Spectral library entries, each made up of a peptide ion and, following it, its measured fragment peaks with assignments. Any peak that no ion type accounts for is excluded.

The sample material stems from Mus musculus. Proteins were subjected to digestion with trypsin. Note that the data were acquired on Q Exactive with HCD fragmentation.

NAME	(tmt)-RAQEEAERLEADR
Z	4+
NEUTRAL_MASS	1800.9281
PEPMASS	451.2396
Product m/z | Abundance [%] | assignment
----- | ----- | -----
102.055 | 35 | imm(E)
112.087 | 18 | imm(R-NH3)
158.093 | 19 | y1-NH3
175.119 | 100 | y1
193.639 | 9 | b1++
230.170 | 23 | intact tag
273.120 | 8 | y2-NH3
357.707 | 11 | b4++
361.183 | 20 | y3
380.210 | 11 | y6++
422.230 | 35 | b5++
440.283 | 16 | b2-NH3
457.310 | 15 | b2
457.748 | 23 | b6++
472.215 | 9 | y4-H2O
480.248 | 21 | y8++
490.227 | 17 | y4
522.269 | 13 | b7++
543.277 | 8 | b12+++
543.614 | 11 | b12+++ iso1
544.771 | 12 | y9++
568.341 | 12 | b3-NH3
591.807 | 14 | b8-NH3++
592.310 | 16 | b8-NH3++ iso1
603.310 | 19 | y5
609.293 | 7 | y10++
$$$$
Posterior probability: 99%

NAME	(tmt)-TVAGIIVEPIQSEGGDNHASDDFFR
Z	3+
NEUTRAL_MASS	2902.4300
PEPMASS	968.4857
Product m/z | Abundance [%] | assignment
----- | ----- | -----
101.072 | 7 | imm(Q)
102.056 | 3 | imm(E)
110.072 | 11 | imm(H)
112.087 | 3 | imm(R-NH3)
120.081 | 11 | imm(F)
158.092 | 6 | y1-NH3
175.119 | 21 | y1
183.149 | 28 | int PI-CO
185.165 | 4 | int IV-CO
198.087 | 3 | int QS-H2O
199.072 | 3 | int SE-H2O
201.124 | 3 | int VE-CO
209.103 | 2 | int HA
211.144 | 11 | int PI
213.160 | 4 | int IV
216.098 | 3 | int QS
217.081 | 2 | int SE
229.119 | 6 | int VE
230.170 | 31 | intact tag
242.150 | 5 | int IQ
244.093 | 1 | int EGG
252.109 | 4 | int NH
303.223 | 4 | a1
305.161 | 4 | y2-NH3
322.188 | 4 | y2
331.218 | 19 | b1
339.203 | 11 | int PIQ
402.292 | 4 | a2
412.276 | 4 | b2-H2O
430.287 | 17 | b2
452.228 | 2 | y3-NH3
469.256 | 33 | y3
473.329 | 3 | a3
497.721 | 5 | y8++
501.324 | 16 | b3
558.345 | 60 | b4
584.283 | 21 | y4
643.434 | 23 | a5
660.765 | 2 | y12-NH3++
671.429 | 100 | b5
699.309 | 2 | y5
756.521 | 2 | a6
784.513 | 58 | b6
786.341 | 14 | y6
857.379 | 13 | y7
883.582 | 19 | b7
994.441 | 6 | y8
1012.625 | 24 | b8
1091.457 | 2 | y9-NH3
1108.481 | 7 | y9
1337.553 | 5 | y12
1338.558 | 5 | y12 iso1
1553.623 | 3 | y14
1554.624 | 4 | y14 iso1
$$$$
Posterior probability: 99%

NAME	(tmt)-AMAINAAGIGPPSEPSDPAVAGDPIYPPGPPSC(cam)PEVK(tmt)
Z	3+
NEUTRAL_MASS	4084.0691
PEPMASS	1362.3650
Product m/z | Abundance [%] | assignment
----- | ----- | -----
136.076 | 7 | imm(Y)
141.102 | 4 | int PA-CO
155.082 | 13 | int GP
167.082 | 2 | int PS-H2O
167.118 | 4 | int PP-CO
169.097 | 10 | int PA
183.149 | 24 | int PI-CO
185.092 | 3 | int PS
195.113 | 7 | int PP
211.144 | 17 | int PI
213.087 | 2 | int DP
227.103 | 2 | int EP
230.170 | 18 | intact tag
252.134 | 10 | int GPP
264.134 | 3 | int PPS-H2O
268.166 | 6 | int IGP
270.109 | 2 | int GDP
273.212 | 3 | a1
282.109 | 2 | int PSD-H2O
282.145 | 3 | int PPS
284.125 | 2 | int DPA
300.119 | 6 | int PSD
301.207 | 8 | b1
326.171 | 1 | int DPI
327.113 | 4 | int PSC(cam)-H2O
339.167 | 2 | int GPPS
339.203 | 2 | int PAVA
345.122 | 2 | int PSC(cam)
349.187 | 4 | int PPGP
351.223 | 3 | y4++
374.208 | 4 | int PIY
376.276 | 25 | y1
383.192 | 2 | int DPAV
404.253 | 2 | a2
411.189 | 2 | int PPSE
431.239 | 2 | y5++
432.248 | 11 | b2
442.176 | 3 | int PPSC(cam)
468.211 | 3 | int PSDPA
475.293 | 3 | a3
475.344 | 16 | y2
503.286 | 14 | b3
511.253 | 4 | int PAVAGD
523.282 | 3 | y7++
533.273 | 2 | int PPGPPS
562.803 | 2 | y8-H2O++
567.278 | 2 | int PSDPAV
571.808 | 45 | y8++
588.376 | 2 | a4
591.313 | 2 | y9-H2O++
596.249 | 2 | int PGPPSC(cam)
600.318 | 9 | y9++
604.388 | 3 | y3
616.369 | 7 | b4
648.845 | 14 | y10++
688.367 | 2 | y11-H2O++
697.371 | 91 | y11++
697.872 | 100 | y11++ iso1
701.440 | 43 | y4
730.412 | 9 | b5
778.905 | 2 | y12++
801.450 | 9 | b6
861.471 | 7 | y5
872.486 | 8 | b7
929.508 | 13 | b8
948.501 | 5 | y6
1014.596 | 3 | a9
1042.596 | 7 | b9
1045.555 | 13 | y7
1099.613 | 4 | b10
1142.609 | 6 | y8
1199.630 | 6 | y9
1200.633 | 6 | y9 iso1
1296.681 | 3 | y10
1297.689 | 4 | y10 iso1
1393.736 | 4 | y11
$$$$
Posterior probability: 99%

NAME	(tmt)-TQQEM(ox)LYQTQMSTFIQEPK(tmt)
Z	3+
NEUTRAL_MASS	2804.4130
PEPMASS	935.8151
Product m/z | Abundance [%] | assignment
----- | ----- | -----
101.072 | 4 | imm(Q)
104.054 | 1 | imm(M)
120.081 | 7 | imm(F)
136.076 | 19 | imm(Y)
212.103 | 7 | int QT-H2O
221.129 | 3 | int TF-CO
230.114 | 9 | int QT
230.171 | 21 | intact tag
233.165 | 3 | int FI-CO
237.168 | 3 | y2++
240.098 | 2 | int QE-H2O
242.150 | 2 | int IQ
249.124 | 2 | int TF
249.160 | 1 | int LY-CO
258.109 | 3 | int QE
259.076 | 1 | int EM(ox)-H2O
260.107 | 1 | int QM
261.160 | 1 | int FI
277.086 | 2 | int EM(ox)
277.155 | 1 | int LY
292.130 | 5 | int YQ
331.219 | 2 | b1
340.162 | 3 | int QTQ-H2O
358.172 | 2 | int QTQ
361.154 | 2 | int TQM
375.167 | 3 | int YQT-H2O
376.276 | 18 | y1
393.177 | 1 | int YQT
405.145 | 1 | int QEM(ox)
455.318 | 1 | y2-H2O
459.277 | 5 | b2
473.329 | 100 | y2
584.361 | 11 | y3-H2O
587.336 | 6 | b3
602.372 | 7 | y3
688.384 | 2 | a4
712.420 | 3 | y4-H2O
713.404 | 7 | y4-NH3
716.378 | 9 | b4
730.430 | 7 | y4
799.415 | 4 | b5-CH4SO
843.515 | 6 | y5
863.414 | 12 | b5
912.499 | 5 | b6-CH4SO
948.502 | 2 | a6
976.499 | 13 | b6
990.584 | 2 | y6
1075.564 | 3 | b7-CH4SO
1139.562 | 8 | b7
1203.614 | 1 | b8-CH4SO
1267.618 | 1 | b8
1268.623 | 2 | b8 iso1
$$$$
Posterior probability: 99%